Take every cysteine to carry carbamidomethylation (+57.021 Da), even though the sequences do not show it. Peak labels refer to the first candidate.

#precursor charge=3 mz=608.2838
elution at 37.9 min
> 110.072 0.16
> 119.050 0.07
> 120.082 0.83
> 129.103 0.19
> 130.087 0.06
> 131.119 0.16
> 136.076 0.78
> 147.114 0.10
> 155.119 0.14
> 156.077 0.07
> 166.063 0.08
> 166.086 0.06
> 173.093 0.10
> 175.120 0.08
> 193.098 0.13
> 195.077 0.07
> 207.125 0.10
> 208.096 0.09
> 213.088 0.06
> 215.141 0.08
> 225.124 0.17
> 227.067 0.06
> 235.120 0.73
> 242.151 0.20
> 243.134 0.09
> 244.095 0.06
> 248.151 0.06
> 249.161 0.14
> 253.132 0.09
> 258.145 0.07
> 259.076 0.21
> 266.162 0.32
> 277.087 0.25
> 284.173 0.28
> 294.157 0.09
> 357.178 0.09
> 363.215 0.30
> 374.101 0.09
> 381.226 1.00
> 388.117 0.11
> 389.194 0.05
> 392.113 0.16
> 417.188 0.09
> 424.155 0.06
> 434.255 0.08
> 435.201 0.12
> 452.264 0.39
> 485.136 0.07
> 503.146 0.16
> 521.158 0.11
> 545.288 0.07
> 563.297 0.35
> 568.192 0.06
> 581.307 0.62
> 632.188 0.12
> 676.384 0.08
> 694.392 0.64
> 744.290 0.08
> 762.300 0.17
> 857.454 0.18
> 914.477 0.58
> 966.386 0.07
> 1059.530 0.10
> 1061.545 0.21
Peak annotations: 147.114 y1, 284.173 y2, 381.226 y3, 452.264 y4, 581.307 y5, 694.392 y6, 857.454 y7, 914.477 y8, 1061.545 y9, 242.151 b2, 357.178 b3, 762.300 b6, 966.386 b8, 129.103 y1-H2O, 130.087 y1-NH3, 266.162 y2-H2O, 363.215 y3-H2O, 434.255 y4-H2O, 563.297 y5-H2O, 676.384 y6-H2O, 225.124 b2-NH3, 744.290 b6-H2O, 207.125 internal PH-CO, 215.141 internal IE-CO, 235.120 internal PH, 243.134 internal IE, 244.095 internal QD, 259.076 internal EM[+15.9949]-H2O, 277.087 internal EM[+15.9949], 374.101 internal DEM[+15.9949]-H2O, 392.113 internal DEM[+15.9949], 424.155 internal M[+15.9949]EF, 435.201 internal EAPH, 521.158 internal DEM[+15.9949]E, 110.072 immonium H, 120.082 immonium F, 136.076 immonium Y
Peptide candidates:
1. IQDEM[+15.9949]EFGYIEAPHK (99%)
Backbone bonds with an ion: 11 of 14
Organism: Homo sapiens
Observed mass: 1821.830 Da

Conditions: Derived from Homo sapiens. Acquired with HCD fragmentation.